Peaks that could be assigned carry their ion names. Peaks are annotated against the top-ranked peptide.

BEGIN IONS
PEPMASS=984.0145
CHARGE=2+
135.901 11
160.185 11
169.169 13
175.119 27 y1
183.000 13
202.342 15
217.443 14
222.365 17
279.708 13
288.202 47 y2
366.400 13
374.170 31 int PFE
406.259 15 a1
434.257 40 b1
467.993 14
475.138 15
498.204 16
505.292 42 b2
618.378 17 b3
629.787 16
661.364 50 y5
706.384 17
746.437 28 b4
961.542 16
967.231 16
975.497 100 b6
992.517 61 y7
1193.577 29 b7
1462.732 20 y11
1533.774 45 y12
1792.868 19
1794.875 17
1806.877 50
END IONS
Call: (+304.21)-EALQNDW(+31.99)LPFELR - 0.90
Modified residues: a TMTpro tag on the N-terminus and dioxidation on W7
Calculated monoisotopic mass: 1966.0121 Da
Share of listed intensity explained: 63%
Bond coverage: 9 of 12
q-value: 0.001
Source protein: UBX domain-containing protein 6 (Ubxn6, Q99PL6)
Position in protein: 368-380
Taxon: Mus musculus
Measured neutral mass: 1966.014 Da
Stretches of unproven order: N5-D6, P9-E11

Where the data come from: The sample originates from Mus musculus. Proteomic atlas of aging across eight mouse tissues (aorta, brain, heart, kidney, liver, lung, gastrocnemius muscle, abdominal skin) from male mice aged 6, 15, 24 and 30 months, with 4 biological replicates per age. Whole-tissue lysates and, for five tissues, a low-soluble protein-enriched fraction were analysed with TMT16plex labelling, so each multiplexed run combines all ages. Sample details: strain: C57BL/6J; genotype: wild type; mixed in run: ages 6, 15, 24 and 30 months. The digest was prepared with trypsin. Spectra were acquired on Orbitrap Fusion Lumos.